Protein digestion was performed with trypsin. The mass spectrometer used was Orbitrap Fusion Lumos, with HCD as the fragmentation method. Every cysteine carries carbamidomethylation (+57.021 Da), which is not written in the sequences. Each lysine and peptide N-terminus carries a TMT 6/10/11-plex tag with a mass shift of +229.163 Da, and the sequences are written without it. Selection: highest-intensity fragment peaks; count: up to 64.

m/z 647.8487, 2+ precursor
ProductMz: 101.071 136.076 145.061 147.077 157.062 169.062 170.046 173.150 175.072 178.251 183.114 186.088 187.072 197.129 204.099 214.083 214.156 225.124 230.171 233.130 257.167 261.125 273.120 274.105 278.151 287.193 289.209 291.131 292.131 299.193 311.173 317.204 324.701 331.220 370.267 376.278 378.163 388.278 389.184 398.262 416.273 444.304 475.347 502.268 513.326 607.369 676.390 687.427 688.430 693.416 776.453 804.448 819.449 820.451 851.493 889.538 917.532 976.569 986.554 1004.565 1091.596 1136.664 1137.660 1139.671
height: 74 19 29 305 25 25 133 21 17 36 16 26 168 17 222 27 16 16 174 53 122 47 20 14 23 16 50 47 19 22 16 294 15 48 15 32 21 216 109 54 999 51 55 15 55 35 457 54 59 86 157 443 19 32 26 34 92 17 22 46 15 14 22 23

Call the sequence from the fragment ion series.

The precursor at m/z 647.8487, charge 2+, has a neutral mass of 1293.683 Da.

y ladder (C-terminus first), start = water + proton (19.018):
y1 147.077: +128.059 = Q
y2 204.099: +57.022 = G
y3 291.131: +87.032 = S
y4 378.163: +87.032 = S
The whole peptide (MH+) lies 916.53 above the last y ion, matching unidentified residues

b ladder (N-terminus first), start = proton (1.007):
b1 317.204: +316.197 = S with the terminal +229.16
b2 416.273: +99.069 = V
b3 513.326: +97.053 = P
b4 676.390: +163.064 = Y
b5 804.448: +128.058 = Q
b6 917.532: +113.084 = L/I
b7 1004.565: +87.033 = S
b8 1091.596: +87.031 = S
End of the b ladder to MH+ - H2O: 185.08 = possibly A + N, or G + Q (order not shown)

Match: SVPYQLSSGQ, calculated mass 1293.677 Da. The masses do not tell L from I, so that choice is not read from the ladders.

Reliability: 0.99
Assigned peaks: {"147.08": "y1", "204.10": "y2", "291.13": "y3", "378.16": "y4", "317.20": "b1", "416.27": "b2", "513.33": "b3", "676.39": "b4", "804.45": "b5", "917.53": "b6", "1004.57": "b7", "1091.60": "b8", "186.09": "y2-H2O", "187.07": "y2-NH3", "273.12": "y3-H2O", "274.11": "y3-NH3", "398.26": "b2-H2O", "986.55": "b7-H2O", "289.21": "a1", "388.28": "a2", "776.45": "a5", "889.54": "a6", "976.57": "a7", "145.06": "internal-SG", "157.06": "internal-SS-H2O", "175.07": "internal-SS", "197.13": "internal-VP", "233.13": "internal-PY-CO", "261.13": "internal-PY", "292.13": "internal-YQ", "389.18": "internal-PYQ", "502.27": "internal-PYQL", "101.07": "Q immonium", "136.08": "Y immonium", "230.17": "cleaved tag"}